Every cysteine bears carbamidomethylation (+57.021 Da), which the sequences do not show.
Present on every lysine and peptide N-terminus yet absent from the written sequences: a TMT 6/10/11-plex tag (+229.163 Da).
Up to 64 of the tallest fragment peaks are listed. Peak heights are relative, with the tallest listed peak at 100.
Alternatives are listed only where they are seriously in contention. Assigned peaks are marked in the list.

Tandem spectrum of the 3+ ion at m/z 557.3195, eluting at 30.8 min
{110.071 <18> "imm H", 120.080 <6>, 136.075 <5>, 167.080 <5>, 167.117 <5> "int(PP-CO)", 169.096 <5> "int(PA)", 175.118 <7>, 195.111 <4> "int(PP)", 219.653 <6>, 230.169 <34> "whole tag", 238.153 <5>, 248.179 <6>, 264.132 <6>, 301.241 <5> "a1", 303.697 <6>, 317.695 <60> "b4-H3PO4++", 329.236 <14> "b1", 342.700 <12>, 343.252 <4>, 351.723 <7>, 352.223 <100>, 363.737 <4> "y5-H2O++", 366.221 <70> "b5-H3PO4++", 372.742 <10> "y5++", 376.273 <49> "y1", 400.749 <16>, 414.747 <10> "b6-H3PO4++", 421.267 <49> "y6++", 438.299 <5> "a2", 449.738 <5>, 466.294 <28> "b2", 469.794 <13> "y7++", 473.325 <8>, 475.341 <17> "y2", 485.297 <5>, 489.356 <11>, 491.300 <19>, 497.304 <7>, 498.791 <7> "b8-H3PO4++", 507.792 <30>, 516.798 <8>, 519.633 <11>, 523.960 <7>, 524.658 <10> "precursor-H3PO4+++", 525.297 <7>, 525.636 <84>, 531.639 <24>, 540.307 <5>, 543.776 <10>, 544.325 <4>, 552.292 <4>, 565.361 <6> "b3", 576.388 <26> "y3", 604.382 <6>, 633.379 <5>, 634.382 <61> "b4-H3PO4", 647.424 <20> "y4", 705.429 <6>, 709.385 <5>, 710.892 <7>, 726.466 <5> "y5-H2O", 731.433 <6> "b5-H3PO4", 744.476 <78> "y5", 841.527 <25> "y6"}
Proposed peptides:
1) VHVS[+79.9663]PPPATVK: 0.99
Chemical formula: C68[13C]8H127N16[15N]2O21P
Share of listed intensity explained: 58%
Bonds covered: 10 of 10
Species: Danio rerio
Order not shown by the fragments: none

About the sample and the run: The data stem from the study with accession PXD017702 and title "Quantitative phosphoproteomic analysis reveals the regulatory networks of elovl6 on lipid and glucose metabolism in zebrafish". Source organism: Danio rerio. The sample: material: liver; extract: IMAC phosphopeptide enrichment; tmt mix: wild type and elovl6 knockout livers. The enzyme used for digestion was trypsin. Setup: Q Exactive Plus, HCD.